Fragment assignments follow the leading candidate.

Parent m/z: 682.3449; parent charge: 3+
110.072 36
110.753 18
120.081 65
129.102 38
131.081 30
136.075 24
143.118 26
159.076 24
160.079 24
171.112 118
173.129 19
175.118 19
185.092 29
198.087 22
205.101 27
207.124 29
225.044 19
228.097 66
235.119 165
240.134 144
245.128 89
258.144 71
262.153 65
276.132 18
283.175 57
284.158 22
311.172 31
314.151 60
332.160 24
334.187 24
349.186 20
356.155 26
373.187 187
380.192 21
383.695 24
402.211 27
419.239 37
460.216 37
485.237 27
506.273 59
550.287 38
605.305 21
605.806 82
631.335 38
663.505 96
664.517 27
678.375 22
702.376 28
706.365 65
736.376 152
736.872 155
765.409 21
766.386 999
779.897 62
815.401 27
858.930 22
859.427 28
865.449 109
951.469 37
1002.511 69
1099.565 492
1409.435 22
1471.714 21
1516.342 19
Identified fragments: 175.118 y1, 419.239 y3, 506.273 y4, 766.386 y6, 383.695 y6++, 865.449 y7, 1002.511 y8, 1099.565 y9, 550.287 y9++, 736.376 y12++, 779.897 y13++, 815.401 y14++, 858.930 y15++, 171.112 b2, 258.144 b3, 402.211 y3-NH3, 245.128 y4-NH3++, 605.305 y10-H2O++, 605.806 y10-NH3++, 240.134 b3-H2O, 311.172 b4-H2O, 143.118 a2, 131.081 internal SA-CO, 159.076 internal SA, 185.092 internal SP, 207.124 internal PH-CO, 235.119 internal PH, 276.132 internal FQ, 314.151 internal SPF-H2O, 332.160 internal SPF, 334.187 internal PHV, 373.187 internal PFQ, 460.216 internal SPFQ, 706.365 internal PFQPHV, 110.072 immonium H, 120.081 immonium F, 136.075 immonium Y, 736.872 y12++ M+1, 859.427 y15++ M+1
Proposed peptides:
1) LGSASASPFQPHVPYSPFR (99%)
Calculated mass: 2044.0167 Da
Bonds covered: 13 of 18
From protein: Protein LSM14 homolog B (LSM14B, Q9BX40)
Location: 100-118
Residues whose order the peaks leave open: L1-G2, P8-Q10, P14-Y15, P17-F18

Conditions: Species of origin: Homo sapiens. Fragmentation mode: HCD.